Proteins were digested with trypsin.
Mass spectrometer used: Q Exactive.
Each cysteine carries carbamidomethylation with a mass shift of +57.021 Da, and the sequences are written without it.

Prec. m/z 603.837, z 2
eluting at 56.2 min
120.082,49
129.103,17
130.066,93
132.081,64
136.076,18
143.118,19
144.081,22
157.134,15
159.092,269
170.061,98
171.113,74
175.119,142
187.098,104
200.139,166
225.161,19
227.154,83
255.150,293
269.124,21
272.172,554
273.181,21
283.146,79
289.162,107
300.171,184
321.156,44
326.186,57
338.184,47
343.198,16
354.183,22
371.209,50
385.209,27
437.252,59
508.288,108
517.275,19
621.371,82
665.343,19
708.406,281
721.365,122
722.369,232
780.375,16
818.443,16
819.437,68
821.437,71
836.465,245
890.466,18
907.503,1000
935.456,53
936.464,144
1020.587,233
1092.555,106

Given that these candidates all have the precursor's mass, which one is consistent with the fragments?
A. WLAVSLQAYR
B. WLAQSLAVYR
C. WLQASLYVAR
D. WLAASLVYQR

Answer B: WLAQSLAVYR.

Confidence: 0.99
Fragment assignments: y(8) = 907.503; y(6) = 708.406; imm. W = 159.092; y(7) = 836.465; y(9) = 1020.587; b(2) = 300.171; y(1) = 175.119; y(4) = 508.288; y(5) = 621.371; int AV = 171.113; y(7)-NH3 = 819.437; y(3) = 437.252; b(3) = 371.209; y(2) = 338.184; y(2)-NH3 = 321.156; int AV-CO = 143.118; imm. Y = 136.076